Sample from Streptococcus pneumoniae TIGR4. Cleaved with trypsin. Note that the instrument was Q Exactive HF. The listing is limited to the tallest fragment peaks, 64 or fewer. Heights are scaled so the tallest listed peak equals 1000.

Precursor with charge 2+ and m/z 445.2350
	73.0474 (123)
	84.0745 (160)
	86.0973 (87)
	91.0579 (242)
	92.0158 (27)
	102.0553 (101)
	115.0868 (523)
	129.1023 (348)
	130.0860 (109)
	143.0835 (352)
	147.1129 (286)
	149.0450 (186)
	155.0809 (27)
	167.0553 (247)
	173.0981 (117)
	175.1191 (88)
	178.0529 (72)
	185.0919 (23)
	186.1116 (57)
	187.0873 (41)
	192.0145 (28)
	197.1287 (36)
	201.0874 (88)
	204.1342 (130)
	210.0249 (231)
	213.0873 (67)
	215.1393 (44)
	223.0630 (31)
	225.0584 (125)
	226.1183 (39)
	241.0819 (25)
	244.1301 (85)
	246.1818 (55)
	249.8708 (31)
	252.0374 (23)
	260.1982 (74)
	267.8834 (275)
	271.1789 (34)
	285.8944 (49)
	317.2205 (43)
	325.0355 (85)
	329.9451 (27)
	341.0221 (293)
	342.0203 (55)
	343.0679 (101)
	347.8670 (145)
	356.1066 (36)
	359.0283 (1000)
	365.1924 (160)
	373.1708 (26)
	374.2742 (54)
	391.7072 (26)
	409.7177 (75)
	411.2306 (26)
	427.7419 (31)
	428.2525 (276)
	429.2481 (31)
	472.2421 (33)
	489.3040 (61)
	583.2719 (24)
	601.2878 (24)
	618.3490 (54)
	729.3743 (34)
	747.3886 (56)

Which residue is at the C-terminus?
Lysine (K)

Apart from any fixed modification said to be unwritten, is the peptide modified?
No, there is none to report.

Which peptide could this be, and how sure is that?
AAEEDKVK
Confidence: 99%

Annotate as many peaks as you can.
102.0553 Imm-E | 115.0868 a2 | 129.1023 y1-H2O | 130.0860 y1-NH3 | 143.0835 b2 | 147.1129 y1 | 244.1301 a3 | 246.1818 y2 | 365.1924 y6-H2O 2+ | 373.1708 internal-EDK | 374.2742 y3 | 409.7177 y7 2+ | 472.2421 internal-EDKV | 489.3040 y4 | 618.3490 y5 | 729.3743 y6-H2O | 747.3886 y6